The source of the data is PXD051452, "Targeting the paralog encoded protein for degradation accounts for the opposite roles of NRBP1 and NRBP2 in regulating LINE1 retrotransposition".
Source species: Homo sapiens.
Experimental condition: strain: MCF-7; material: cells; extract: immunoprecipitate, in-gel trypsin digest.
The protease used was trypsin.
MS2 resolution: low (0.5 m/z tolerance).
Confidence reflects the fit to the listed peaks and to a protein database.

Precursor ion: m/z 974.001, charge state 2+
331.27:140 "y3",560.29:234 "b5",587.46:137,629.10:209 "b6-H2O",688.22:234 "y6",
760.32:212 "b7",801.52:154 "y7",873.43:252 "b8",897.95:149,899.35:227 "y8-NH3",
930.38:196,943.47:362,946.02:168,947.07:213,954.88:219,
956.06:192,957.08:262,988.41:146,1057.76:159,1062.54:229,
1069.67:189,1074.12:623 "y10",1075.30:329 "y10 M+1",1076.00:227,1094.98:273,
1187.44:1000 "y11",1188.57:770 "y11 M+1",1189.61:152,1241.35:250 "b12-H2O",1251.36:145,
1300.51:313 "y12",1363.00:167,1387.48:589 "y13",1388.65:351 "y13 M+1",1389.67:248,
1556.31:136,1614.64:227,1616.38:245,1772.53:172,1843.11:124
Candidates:
1. PSDFISLLSADLDLESPK	90%
Modifications: none; Molecular formula: C87H139N19O31; Matched intensity: 55%; Cleavages seen: 7 of 17; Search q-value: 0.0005; Protein: Nuclear factor of activated T-cells 5 (NFAT5, O94916); Taxon: Homo sapiens